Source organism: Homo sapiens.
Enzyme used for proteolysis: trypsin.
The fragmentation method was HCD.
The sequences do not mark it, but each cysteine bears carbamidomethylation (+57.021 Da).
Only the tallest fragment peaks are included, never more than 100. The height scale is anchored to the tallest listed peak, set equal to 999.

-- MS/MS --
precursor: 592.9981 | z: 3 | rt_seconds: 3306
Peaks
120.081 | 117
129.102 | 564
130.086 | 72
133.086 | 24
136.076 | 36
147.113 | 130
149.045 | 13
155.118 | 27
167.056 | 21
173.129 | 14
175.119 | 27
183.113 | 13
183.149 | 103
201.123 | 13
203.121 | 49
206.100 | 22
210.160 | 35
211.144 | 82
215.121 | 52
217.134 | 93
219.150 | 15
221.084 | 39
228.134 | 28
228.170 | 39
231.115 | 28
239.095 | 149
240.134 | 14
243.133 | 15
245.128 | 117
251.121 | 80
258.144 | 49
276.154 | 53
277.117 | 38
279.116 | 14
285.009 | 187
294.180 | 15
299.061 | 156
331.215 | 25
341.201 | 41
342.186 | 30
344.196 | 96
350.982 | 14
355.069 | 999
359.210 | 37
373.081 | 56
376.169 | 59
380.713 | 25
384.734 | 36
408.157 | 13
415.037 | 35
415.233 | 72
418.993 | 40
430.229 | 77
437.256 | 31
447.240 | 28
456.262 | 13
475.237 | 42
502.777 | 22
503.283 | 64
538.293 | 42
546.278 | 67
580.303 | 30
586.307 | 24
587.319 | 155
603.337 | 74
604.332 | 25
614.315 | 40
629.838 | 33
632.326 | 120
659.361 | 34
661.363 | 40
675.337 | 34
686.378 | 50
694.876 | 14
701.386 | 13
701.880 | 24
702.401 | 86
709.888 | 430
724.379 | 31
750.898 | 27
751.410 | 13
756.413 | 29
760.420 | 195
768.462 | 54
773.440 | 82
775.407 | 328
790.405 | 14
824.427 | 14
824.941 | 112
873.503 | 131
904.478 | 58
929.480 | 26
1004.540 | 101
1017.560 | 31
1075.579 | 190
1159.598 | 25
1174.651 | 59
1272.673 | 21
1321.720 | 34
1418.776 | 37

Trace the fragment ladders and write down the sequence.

A precursor at m/z 592.9981 with charge 3+ means a neutral mass of 1775.972 Da.

y series, C-terminal residue first, counted from water plus a proton (19.018):
y1 147.113: +128.095 = K
y2 276.154: +129.041 = E
y4 503.283: +227.129 = possibly A + R, or L/I + N, or Q + V (order not shown)
y5 632.326: +129.043 = E
y6 760.420: +128.094 = K
y7 873.503: +113.083 = L/I
y8 1004.540: +131.037 = M
y9 1075.579: +71.039 = A
y10 1174.651: +99.072 = V
y11 1321.720: +147.069 = F
y12 1418.776: +97.056 = P
Mass difference, last y ion to MH+: 358.20 = an unassigned stretch

From the N-terminus, the b series, with one proton (1.007) as its origin:
b2 228.170: +227.163 = possibly K + V (order not shown)
b3 359.210: +131.040 = M
b4 456.262: +97.052 = P
b5 603.337: +147.075 = F
b6 702.401: +99.064 = V
b7 773.440: +71.039 = A
b8 904.478: +131.038 = M
b9 1017.560: +113.082 = L/I

Combined: {227.163}MPFVAMLKE{227.129}EK. These steps give only the mass of each gap. Read L as L or I.

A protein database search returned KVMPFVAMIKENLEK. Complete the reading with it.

- KV: calculated 227.163, observed 227.163
- NL: calculated 227.127, observed 227.129
The peptide's calculated mass is 1775.968 Da.

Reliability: 0.99
What each peak is:
147.113 → y1
276.154 → y2
503.283 → y4
632.326 → y5
760.420 → y6
380.713 → y6++
873.503 → y7
437.256 → y7++
1004.540 → y8
502.777 → y8++
1075.579 → y9
538.293 → y9++
1174.651 → y10
1321.720 → y11
661.363 → y11++
1418.776 → y12
709.888 → y12++
775.407 → y13++
824.941 → y14++
228.170 → b2
359.210 → b3
456.262 → b4
603.337 → b5
702.401 → b6
773.440 → b7
904.478 → b8
1017.560 → b9
694.876 → b12++
751.410 → b13++
129.102 → y1-H2O
130.086 → y1-NH3
258.144 → y2-H2O
614.315 → y5-H2O
210.160 → b2-H2O
211.144 → b2-NH3
341.201 → b3-H2O
342.186 → b3-NH3
586.307 → b5-NH3
756.413 → b7-NH3
331.215 → a3
587.319 → precursor-NH3+++
203.121 → int VM-CO
217.134 → int PF-CO
228.134 → int NL
231.115 → int VM
243.133 → int LE
245.128 → int PF
344.196 → int PFV
376.169 → int MPF
415.233 → int PFVA
475.237 → int VMPF
546.278 → int PFVAM
659.361 → int PFVAMI
120.081 → imm(F)